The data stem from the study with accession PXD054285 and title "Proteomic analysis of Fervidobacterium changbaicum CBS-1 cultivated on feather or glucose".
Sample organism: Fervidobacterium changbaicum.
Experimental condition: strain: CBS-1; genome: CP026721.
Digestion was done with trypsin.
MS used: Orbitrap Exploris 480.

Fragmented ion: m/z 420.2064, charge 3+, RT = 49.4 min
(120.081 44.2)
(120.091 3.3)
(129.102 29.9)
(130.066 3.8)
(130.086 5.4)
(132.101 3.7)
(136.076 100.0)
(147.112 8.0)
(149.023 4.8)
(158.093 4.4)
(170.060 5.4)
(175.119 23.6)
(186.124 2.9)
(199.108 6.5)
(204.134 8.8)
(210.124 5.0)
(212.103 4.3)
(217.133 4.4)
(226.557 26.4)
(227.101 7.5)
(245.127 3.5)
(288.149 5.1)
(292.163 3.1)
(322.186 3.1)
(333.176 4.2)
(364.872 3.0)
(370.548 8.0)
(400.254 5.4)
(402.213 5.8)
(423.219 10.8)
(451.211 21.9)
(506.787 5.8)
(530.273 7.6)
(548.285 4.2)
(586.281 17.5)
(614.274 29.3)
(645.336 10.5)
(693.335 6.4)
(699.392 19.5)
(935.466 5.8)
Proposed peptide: RMYYPEPFR - 99%
PTMs: none | Elemental formula: C59H83N15O14S | Theoretical neutral mass: 1257.5965 Da | Explained intensity: 65% | Cleavages seen: 7 of 8 | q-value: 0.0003 | Residues the ladder does not order: R1-M2
Peak assignments:
(120.081 44.2) = F immonium
(120.091 3.3) = ?
(129.102 29.9) = ?
(130.066 3.8) = ?
(130.086 5.4) = ?
(132.101 3.7) = ?
(136.076 100.0) = Y immonium
(147.112 8.0) = ?
(149.023 4.8) = ?
(158.093 4.4) = y1-NH3
(170.060 5.4) = ?
(175.119 23.6) = y1
(186.124 2.9) = ?
(199.108 6.5) = internal PE-CO
(204.134 8.8) = ?
(210.124 5.0) = y3^2
(212.103 4.3) = ?
(217.133 4.4) = internal PF-CO
(226.557 26.4) = ?
(227.101 7.5) = internal PE
(245.127 3.5) = internal PF
(288.149 5.1) = b2
(292.163 3.1) = ?
(322.186 3.1) = y2
(333.176 4.2) = ?
(364.872 3.0) = ?
(370.548 8.0) = ?
(400.254 5.4) = ?
(402.213 5.8) = y3-NH3
(423.219 10.8) = a3
(451.211 21.9) = b3
(506.787 5.8) = ?
(530.273 7.6) = y4-H2O
(548.285 4.2) = y4
(586.281 17.5) = a4
(614.274 29.3) = b4
(645.336 10.5) = y5
(693.335 6.4) = ?
(699.392 19.5) = ?
(935.466 5.8) = ?